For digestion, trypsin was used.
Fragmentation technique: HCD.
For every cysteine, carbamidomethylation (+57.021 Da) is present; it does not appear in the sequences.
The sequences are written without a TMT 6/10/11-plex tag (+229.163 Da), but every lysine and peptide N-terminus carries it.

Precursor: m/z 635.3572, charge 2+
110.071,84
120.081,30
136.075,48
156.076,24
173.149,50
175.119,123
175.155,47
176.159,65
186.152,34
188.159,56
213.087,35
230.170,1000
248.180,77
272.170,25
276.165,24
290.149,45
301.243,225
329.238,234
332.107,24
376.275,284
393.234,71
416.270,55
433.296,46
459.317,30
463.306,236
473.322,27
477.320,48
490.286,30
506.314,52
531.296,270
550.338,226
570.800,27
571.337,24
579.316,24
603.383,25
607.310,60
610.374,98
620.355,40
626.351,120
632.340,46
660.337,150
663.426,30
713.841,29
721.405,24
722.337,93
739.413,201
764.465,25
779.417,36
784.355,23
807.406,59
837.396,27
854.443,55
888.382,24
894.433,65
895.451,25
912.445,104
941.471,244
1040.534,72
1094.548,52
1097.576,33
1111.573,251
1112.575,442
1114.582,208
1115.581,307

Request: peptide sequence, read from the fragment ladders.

Charge 2+ and m/z 635.3572 put the neutral mass of the precursor at 1268.700 Da.

y series (read from the C-terminus; start 19.018, water plus a proton):
y1 376.275: +357.257 = K(+229.16)
y2 463.306: +87.031 = S
y3 610.374: +147.068 = F
y4 739.413: +129.039 = E
y5 854.443: +115.030 = D
y6 941.471: +87.028 = S
Gap from the last y ion to MH+: 328.24 = V with the terminal +229.16

Beginning at a proton (1.007), read the b ions from the N-terminus:
b1 329.238: +328.231 = V with the terminal +229.16
b2 416.270: +87.032 = S
b3 531.296: +115.026 = D
b4 660.337: +129.041 = E
b5 807.406: +147.069 = F
b6 894.433: +87.027 = S
Difference between MH+ less water and the last b ion: 357.26 = K(+229.16)

The peptide that matches is VSDEFSK, with a calculated mass of 1268.702 Da.

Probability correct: 99%
Peak assignments: 120.081 (F immonium), 230.170 (whole tag), 301.243 (a1), 329.238 (b1), 332.107 (internal SDE), 376.275 (y1), 416.270 (b2), 463.306 (y2), 531.296 (b3), 610.374 (y3), 626.351 (prec-H2O++), 632.340 (a4), 660.337 (b4), 721.405 (y4-H2O), 739.413 (y4), 779.417 (a5), 807.406 (b5), 854.443 (y5), 894.433 (b6), 941.471 (y6)